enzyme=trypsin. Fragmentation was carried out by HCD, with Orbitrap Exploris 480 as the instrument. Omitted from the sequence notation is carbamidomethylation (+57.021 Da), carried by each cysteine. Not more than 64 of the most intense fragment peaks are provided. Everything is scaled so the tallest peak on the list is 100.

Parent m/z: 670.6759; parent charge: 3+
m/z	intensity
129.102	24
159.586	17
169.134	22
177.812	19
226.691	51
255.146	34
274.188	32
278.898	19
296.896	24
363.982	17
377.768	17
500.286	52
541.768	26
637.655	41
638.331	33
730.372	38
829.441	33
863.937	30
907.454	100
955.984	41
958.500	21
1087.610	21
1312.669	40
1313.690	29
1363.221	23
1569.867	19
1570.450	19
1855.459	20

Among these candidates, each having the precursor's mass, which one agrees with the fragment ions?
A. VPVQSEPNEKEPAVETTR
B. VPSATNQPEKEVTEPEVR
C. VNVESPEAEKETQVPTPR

Answer: B

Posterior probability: 0.99
Peak assignments: 169.134 [a2]; 274.188 [y2]; 500.286 [y4]; 637.655 [y17+++]; 730.372 [y6]; 829.441 [y7]; 863.937 [y15++]; 907.454 [y16++]; 955.984 [y17++]; 958.500 [y8]; 1312.669 [y11]